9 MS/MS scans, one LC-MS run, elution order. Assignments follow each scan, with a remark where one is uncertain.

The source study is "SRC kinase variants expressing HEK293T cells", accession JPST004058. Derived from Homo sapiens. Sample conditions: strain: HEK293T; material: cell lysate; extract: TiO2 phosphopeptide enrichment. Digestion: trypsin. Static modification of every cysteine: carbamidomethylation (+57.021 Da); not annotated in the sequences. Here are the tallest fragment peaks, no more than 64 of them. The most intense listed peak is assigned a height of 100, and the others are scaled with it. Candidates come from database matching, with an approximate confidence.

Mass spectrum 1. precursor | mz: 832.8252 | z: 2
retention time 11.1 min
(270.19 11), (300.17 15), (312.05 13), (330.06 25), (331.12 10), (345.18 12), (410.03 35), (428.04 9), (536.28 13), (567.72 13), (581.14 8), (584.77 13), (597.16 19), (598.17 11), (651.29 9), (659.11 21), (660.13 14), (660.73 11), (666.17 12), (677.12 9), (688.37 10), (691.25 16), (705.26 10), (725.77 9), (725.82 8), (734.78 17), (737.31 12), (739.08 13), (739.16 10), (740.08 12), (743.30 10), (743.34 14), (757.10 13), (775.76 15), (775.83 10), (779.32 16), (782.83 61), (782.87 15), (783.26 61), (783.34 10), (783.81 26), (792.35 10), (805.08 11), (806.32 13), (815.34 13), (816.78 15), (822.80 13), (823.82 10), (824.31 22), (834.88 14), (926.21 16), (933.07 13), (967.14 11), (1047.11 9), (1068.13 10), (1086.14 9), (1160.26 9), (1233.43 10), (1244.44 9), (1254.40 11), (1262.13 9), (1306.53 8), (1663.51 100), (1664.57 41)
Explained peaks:
824.31: precursor-NH3++
743.34: b8-H2O+
806.32: y8-H3PO4+
737.31: y7+
345.18: b4+
660.73: y12++
823.82: precursor-H2O++
1233.43: y11+
Suggested sequence: SSGISSQNS(ph)STSDGDR
Confidence in the match: moderate
Lower-ranked matches: SSGISS(ph)QNSSTSDGDR (very weak); SSGISSQNSSTS(ph)DGDR (very weak)

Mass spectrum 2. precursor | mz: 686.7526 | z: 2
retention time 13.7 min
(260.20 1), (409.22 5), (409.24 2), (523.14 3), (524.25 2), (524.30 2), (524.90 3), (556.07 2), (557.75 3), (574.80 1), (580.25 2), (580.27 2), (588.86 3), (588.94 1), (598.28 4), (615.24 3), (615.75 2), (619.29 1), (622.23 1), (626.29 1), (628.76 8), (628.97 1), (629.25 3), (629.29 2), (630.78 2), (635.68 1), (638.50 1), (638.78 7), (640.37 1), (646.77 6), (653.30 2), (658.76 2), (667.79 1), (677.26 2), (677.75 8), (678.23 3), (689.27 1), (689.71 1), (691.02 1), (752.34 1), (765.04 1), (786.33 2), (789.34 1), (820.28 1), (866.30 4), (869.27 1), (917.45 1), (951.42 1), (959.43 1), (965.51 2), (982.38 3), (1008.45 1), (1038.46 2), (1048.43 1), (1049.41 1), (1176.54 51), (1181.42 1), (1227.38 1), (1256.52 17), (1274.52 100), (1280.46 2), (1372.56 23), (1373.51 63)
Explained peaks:
677.75: precursor-H2O++
409.22: y3+
866.30: b7-H3PO4+
678.23: precursor-NH3++
524.25: y4+
653.30: y5+
820.28: y6+
951.42: y8-H3PO4+
622.23: b5-H3PO4+
1049.41: y8+
Suggested sequence: RS(ph)TQS(ph)EDFSR
Confidence in the match: moderate
Lower-ranked matches: RS(ph)T(ph)QSEDFSR (very weak)
From protein: Ras GTPase-activating protein nGAP (RASAL2, Q9UJF2)

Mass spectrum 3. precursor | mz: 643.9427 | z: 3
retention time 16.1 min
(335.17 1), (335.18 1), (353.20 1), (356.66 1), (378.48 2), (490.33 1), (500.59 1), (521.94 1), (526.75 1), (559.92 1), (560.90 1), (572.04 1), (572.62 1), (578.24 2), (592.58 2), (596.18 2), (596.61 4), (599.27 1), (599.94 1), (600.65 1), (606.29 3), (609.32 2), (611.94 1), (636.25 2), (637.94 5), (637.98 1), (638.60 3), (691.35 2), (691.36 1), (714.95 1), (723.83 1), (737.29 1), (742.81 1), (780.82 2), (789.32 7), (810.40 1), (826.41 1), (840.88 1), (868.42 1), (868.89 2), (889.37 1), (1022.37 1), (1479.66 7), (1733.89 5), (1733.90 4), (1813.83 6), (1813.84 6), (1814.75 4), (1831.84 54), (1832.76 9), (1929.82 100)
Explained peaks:
1929.82: precursor+
1832.76: y18+
1479.66: y15-H3PO4+
789.32: y15++
637.94: precursor-H2O+++
1814.75: y18-H2O+
592.58: y17+++
780.82: y15-NH3++
335.17: b4-H2O+
1022.37: y9+
Suggested sequence: PGPTPSGTNVGSSGRS(ph)PS(ph)K
Confidence in the match: very weak
Lower-ranked matches: PGPTPSGTNVGSS(ph)GRS(ph)PSK (very weak); PGPTPSGTNVGSS(ph)GRSPS(ph)K (very weak); PGPTPSGTNVGS(ph)SGRS(ph)PSK (very weak)

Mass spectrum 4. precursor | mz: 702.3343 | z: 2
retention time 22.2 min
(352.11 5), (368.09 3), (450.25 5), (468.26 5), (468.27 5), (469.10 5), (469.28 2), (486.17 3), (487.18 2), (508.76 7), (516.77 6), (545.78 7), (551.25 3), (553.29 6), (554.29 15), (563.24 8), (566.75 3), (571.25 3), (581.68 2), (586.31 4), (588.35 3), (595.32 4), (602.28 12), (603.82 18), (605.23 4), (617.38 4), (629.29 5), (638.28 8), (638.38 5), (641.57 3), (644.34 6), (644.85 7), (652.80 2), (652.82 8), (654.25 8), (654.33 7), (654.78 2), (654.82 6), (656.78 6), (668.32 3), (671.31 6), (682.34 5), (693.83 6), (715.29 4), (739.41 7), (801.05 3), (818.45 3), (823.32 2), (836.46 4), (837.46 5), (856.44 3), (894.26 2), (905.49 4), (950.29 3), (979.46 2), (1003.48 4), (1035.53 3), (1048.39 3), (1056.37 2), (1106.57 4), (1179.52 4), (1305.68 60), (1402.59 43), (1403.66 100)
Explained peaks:
1403.66: precursor+
602.28: y11++
739.41: y7+
693.83: precursor-NH3++
553.29: y11-H3PO4++
468.26: y4+
629.29: b12++
450.25: y4-H2O+
905.49: y9-H3PO4+
836.46: y8+
566.75: y10++
818.45: y8-H2O+
668.32: b7-H3PO4+
823.32: b8+
Suggested sequence: ISAES(ph)PTGLPSHK
Confidence in the match: strong
Lower-ranked matches: none
PTMs: phosphorylation on S5 | Precursor error: +3.3 ppm | From protein: Synaptotagmin-like protein 4 (SYTL4, Q96C24) | Order taken from the database: I1-S2, E4-S5, T7-G8, P10-H12

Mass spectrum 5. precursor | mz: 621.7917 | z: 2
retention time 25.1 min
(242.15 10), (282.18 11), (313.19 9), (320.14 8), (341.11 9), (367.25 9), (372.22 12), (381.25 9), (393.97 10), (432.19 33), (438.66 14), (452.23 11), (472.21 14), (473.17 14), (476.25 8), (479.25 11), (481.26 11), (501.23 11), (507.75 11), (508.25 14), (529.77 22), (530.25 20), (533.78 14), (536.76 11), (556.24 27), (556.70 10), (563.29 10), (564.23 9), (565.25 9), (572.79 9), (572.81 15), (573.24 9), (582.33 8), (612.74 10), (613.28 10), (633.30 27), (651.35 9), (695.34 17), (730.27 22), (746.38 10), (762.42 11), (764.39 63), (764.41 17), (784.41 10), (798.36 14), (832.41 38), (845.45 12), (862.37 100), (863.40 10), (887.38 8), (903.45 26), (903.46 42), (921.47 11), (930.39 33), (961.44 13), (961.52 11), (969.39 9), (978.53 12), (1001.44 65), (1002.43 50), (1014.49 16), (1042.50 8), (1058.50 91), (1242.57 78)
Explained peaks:
1242.57: precursor+
1001.44: y9+
832.41: y8-H3PO4+
930.39: y8+
556.24: y10-H2O++
903.45: y9-H3PO4+
730.27: y6+
572.81: precursor-H3PO4++
452.23: y9-H3PO4++
501.23: y9++
563.29: y5+
242.15: b2+
613.28: precursor-NH3++
313.19: b3+
969.39: b9+
565.25: y10++
476.25: y4+
582.33: b6-H3PO4+
Suggested sequence: LQASLS(ph)SSDVR
Confidence in the match: strong
Lower-ranked matches: none
PTMs: phosphorylation on S6 | Precursor error: +2.9 ppm | From protein: Protein Shroom2 (SHROOM2, Q13796) | Order taken from the database: S4-L5, S8-D9, V10-R11

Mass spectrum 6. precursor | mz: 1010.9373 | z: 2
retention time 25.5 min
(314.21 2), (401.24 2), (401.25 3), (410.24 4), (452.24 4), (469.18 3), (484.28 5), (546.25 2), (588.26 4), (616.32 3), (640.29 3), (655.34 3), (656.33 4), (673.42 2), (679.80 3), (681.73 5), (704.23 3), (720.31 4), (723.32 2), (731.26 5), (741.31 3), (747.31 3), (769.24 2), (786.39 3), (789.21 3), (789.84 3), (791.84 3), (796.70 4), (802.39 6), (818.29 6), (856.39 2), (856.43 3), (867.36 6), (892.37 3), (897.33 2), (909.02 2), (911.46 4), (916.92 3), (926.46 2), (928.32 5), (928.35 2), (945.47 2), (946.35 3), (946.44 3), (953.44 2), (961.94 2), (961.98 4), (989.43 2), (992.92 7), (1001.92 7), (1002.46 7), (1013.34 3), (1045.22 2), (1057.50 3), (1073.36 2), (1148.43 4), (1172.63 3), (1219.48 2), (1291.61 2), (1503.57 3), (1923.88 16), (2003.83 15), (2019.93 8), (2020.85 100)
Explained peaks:
2020.85: precursor+
1001.92: precursor-H2O++
867.36: y16++
802.39: b8+
818.29: y7+
484.28: b5-H2O+
731.26: y6+
720.31: y7-H3PO4+
656.33: b7-NH3+
1148.43: y10+
655.34: b7-H2O+
946.35: y8+
1057.50: b11-H2O+
616.32: b6+
314.21: internal-TVL
401.24: b4+
961.94: precursor-H3PO4++
856.39: b9-NH3+
926.46: b10-H2O+
1219.48: y11+
928.35: y8-H2O+
546.25: y5-H3PO4+
Suggested sequence: STVLTNGEAAMQSSNS(ph)ESK
Confidence in the match: weak
Lower-ranked matches: STVLTNGEAAMQSSNSES(ph)K (weak); STVLTNGEAAMQSS(ph)NSESK (very weak)
From protein: ATP-dependent RNA helicase DDX18 (DDX18, Q9NVP1)

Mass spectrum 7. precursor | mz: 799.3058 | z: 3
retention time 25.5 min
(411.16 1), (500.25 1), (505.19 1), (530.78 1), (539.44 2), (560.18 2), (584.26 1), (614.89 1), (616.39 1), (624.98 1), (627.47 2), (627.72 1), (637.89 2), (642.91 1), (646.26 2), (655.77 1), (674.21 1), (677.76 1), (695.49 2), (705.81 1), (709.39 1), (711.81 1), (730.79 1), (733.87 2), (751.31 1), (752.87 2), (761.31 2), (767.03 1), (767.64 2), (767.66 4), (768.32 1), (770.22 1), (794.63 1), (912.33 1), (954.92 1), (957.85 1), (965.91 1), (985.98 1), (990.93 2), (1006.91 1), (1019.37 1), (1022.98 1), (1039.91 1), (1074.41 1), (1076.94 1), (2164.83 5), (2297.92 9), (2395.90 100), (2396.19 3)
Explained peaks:
2395.90: precursor+
2164.83: y18+
411.16: y3+
1074.41: b9+
705.81: y13-H3PO4++
957.85: y16++
Suggested sequence: CAHLCMDSVKTS(ph)DDEVGS(ph)PK
Confidence in the match: weak
Lower-ranked matches: CAHLCMDSVKT(ph)SDDEVGS(ph)PK (very weak); CAHLCMDS(ph)VKTSDDEVGS(ph)PK (very weak)
From protein: Aftiphilin (AFTPH, Q6ULP2)

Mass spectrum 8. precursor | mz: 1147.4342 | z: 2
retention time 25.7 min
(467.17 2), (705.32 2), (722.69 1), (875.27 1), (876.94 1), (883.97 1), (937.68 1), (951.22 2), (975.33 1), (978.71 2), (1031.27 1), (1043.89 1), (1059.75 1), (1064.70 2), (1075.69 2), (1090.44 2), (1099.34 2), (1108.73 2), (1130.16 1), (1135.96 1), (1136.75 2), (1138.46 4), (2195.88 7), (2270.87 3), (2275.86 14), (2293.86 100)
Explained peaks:
2293.86: precursor+
467.17: b3+
705.32: y5+
Suggested sequence: ERT(ph)PES(ph)EEENVEWETNR
Confidence in the match: weak
Lower-ranked matches: ERT(ph)PESEEENVEWET(ph)NR (very weak)

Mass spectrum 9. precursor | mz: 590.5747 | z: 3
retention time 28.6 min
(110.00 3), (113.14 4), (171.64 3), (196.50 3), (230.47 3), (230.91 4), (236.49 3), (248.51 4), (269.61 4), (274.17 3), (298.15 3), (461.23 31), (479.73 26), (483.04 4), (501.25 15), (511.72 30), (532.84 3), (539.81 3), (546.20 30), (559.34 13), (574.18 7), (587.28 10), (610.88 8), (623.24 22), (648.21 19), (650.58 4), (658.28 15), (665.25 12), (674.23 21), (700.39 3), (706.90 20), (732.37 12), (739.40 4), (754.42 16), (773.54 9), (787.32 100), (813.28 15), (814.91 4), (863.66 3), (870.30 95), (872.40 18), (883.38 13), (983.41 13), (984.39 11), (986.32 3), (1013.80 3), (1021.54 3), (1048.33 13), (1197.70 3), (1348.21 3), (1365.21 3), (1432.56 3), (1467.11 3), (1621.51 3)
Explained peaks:
787.32: b6+
870.30: y6+
658.28: b5+
813.28: y5+
883.38: b7-NH3+
983.41: y7+
665.25: b10++
Suggested sequence: DQREEELGEY(ph)YMK
Confidence in the match: weak
Lower-ranked matches: DQREEELGEYY(ph)MK (weak)
From protein: Transcription elongation factor SPT5 (SUPT5H, O00267)